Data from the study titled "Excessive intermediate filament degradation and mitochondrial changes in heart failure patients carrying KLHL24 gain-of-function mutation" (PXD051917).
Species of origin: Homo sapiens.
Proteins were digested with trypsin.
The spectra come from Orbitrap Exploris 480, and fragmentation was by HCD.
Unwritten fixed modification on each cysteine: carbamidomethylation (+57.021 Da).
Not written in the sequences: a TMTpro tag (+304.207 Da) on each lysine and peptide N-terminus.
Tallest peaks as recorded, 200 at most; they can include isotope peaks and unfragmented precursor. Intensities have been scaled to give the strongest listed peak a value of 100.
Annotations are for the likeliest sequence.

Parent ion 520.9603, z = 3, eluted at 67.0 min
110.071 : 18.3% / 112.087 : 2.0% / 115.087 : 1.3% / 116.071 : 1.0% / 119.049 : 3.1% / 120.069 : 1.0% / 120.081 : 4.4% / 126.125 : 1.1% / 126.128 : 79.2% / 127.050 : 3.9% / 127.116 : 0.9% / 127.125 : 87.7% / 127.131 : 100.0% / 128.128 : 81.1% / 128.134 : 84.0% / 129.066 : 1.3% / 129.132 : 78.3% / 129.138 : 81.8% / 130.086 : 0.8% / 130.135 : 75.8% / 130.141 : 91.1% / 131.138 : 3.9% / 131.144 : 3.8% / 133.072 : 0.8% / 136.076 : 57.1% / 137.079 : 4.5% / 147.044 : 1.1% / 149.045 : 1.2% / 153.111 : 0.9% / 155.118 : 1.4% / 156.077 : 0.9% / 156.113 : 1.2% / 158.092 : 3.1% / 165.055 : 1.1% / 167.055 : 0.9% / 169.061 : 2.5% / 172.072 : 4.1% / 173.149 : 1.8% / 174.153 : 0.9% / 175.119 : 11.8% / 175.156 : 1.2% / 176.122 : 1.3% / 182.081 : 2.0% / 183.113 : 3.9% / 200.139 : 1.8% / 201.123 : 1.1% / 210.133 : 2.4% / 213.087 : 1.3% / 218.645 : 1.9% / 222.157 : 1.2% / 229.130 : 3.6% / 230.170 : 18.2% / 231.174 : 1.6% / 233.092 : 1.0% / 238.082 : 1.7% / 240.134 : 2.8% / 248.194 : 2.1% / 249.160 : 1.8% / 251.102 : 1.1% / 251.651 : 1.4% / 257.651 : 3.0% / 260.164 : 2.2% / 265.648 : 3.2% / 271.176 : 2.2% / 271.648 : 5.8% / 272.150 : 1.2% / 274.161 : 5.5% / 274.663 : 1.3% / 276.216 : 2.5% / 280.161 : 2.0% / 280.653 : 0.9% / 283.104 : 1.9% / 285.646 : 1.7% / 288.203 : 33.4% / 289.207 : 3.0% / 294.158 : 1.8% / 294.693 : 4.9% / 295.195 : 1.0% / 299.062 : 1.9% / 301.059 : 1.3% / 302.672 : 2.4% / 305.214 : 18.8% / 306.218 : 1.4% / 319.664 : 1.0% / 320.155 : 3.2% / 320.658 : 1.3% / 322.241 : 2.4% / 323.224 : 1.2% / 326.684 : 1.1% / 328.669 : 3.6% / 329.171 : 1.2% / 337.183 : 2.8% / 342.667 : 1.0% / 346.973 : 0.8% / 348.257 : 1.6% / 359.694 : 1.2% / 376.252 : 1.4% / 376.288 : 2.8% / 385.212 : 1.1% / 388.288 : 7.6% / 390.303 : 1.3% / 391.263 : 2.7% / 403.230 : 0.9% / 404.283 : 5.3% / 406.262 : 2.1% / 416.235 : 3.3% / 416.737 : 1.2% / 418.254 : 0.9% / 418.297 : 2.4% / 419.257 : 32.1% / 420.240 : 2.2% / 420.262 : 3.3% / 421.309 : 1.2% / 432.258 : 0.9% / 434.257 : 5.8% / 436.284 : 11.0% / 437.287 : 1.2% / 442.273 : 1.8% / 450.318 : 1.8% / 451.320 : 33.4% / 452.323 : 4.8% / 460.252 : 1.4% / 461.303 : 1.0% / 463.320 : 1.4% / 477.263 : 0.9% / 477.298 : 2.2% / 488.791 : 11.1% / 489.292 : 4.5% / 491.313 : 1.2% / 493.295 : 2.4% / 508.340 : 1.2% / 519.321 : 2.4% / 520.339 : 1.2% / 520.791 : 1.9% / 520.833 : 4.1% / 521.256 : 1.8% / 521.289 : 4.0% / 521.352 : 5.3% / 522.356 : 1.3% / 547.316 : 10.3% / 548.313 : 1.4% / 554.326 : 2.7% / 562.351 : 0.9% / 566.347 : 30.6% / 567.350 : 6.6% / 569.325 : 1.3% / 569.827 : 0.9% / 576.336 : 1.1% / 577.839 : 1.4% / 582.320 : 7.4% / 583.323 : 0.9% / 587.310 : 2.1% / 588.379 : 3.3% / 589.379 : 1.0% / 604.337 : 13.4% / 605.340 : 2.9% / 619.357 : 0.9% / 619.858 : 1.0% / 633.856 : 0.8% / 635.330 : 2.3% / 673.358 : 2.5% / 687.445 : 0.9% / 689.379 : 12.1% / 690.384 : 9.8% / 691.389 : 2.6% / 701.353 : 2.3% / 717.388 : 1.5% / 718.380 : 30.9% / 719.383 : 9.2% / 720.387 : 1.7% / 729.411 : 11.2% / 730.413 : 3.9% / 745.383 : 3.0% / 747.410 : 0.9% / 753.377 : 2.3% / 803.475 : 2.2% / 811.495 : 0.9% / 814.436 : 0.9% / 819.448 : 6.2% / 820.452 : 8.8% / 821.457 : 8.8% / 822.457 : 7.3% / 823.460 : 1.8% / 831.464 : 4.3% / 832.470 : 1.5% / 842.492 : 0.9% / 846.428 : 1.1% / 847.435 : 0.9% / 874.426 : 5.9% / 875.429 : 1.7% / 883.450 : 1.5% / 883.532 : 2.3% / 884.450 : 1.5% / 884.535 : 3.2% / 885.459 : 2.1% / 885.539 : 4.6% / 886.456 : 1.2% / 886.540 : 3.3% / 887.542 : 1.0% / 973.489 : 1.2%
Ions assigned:
451.32	y1 +K
566.35	y2 +D
729.41	y3 +Y
842.49	y4 +L
419.26	b1 +N
547.32	b2 +Q
604.34	b3 +G
718.38	b4 +N
831.46	b5 +L
587.31	b3-NH3
701.35	b4-NH3
814.44	b5-NH3
391.26	a1
519.32	a2
690.38	a4
803.48	a5
136.08	Y immonium
305.21	intact tag
126.13	reporter ion
126.13	reporter ion
127.13	reporter ion
127.13	reporter ion
128.13	reporter ion
128.13	reporter ion
129.13	reporter ion
129.14	reporter ion
130.14	reporter ion
130.14	reporter ion
131.14	reporter ion
131.14	reporter ion
137.08	Y immonium isotope
306.22	intact tag isotope
420.26	b1 isotope
452.32	y1 isotope
567.35	y2 isotope
605.34	b3 isotope
691.39	a4 isotope
719.38	b4 isotope
720.39	b4 2nd isotope
730.41	y3 isotope
832.47	b5 isotope
Candidates, best first:
#1 NQGNLYDK picked at isotope +1	0.90
Theoretical neutral mass: 1558.8601 Da
Backbone bonds with an ion: 7 of 7
Order not shown by the fragments: none
Probably mixed in: NYYEVHK, charge 3, m/z 520.96; its peaks: b2 582.32, y2 588.38, y3 687.45, b3 745.38, b4 874.43, b5 973.49